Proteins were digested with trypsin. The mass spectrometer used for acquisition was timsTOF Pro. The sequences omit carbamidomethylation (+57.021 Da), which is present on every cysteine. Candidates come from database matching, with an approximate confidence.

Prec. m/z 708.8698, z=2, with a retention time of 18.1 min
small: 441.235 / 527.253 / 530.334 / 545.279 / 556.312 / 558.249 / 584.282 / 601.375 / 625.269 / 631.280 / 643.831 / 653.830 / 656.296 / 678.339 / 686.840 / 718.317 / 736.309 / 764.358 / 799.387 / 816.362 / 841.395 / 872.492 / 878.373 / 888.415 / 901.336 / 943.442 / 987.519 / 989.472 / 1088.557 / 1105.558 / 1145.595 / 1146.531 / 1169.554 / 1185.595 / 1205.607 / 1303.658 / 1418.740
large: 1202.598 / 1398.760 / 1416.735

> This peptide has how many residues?
The peptide is 15 residues long.

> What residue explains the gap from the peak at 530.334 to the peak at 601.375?
gap=71.041; residue=alanine (A); residue mass=71.037

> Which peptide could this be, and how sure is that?
ITGGTDGDVAGNVIK 0.99

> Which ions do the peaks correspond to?
527.25 -> b(6)-H2O, 530.33 -> y(5), 584.28 -> b(7)-H2O, 601.38 -> y(6), 643.83 -> y(14)-NH3^2+, 816.36 -> b(9), 872.49 -> y(9), 987.52 -> y(10), 1088.56 -> y(11), 1145.60 -> y(12), 1185.60 -> y(13)-NH3, 1202.60 -> y(13), 1303.66 -> y(14), 1416.74 -> precursor

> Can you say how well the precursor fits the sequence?
Taking 708.8701 as the calculated m/z, the error equals -0.4 ppm.

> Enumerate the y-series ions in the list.
y5, y6, y9, y10, y11, y12, y13 and y14.